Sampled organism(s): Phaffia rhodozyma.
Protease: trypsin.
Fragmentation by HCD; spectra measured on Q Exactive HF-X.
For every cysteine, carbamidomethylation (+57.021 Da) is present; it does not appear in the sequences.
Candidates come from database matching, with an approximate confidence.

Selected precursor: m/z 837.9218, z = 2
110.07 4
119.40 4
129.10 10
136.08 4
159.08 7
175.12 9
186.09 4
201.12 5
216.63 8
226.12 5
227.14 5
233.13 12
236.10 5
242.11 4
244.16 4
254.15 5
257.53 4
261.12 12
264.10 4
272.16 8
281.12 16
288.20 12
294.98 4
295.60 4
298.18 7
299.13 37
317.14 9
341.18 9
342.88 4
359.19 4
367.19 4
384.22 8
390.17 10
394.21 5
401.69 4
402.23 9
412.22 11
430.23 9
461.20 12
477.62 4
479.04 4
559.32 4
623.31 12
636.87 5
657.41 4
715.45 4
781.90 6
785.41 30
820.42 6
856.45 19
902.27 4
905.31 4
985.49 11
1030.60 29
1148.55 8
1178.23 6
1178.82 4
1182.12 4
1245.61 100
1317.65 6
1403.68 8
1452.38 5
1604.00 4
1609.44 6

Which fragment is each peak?
136.08 immonium Y
159.08 b2
175.12 y1
201.12 IS internal
233.13 PY-28 internal
244.16 a3
254.15 b3-18
261.12 PY internal
272.16 b3
288.20 y2
341.18 b4-18
359.19 b4
390.17 PYE internal
402.23 a5
412.22 b5-18
430.23 b5
461.20 APYE internal
559.32 y5
623.31 y11^2+
785.41 y7
856.45 y8
985.49 y9
1148.55 y10
1245.61 y11
1403.68 y13

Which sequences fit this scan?
#1 TGISAPYEAPEAAEIR | 0.99

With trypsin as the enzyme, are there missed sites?
None were missed.

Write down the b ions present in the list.
b2, b3, b4 and b5.

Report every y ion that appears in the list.
y1, y2, y5, y7, y8, y9, y10, y11 and y13.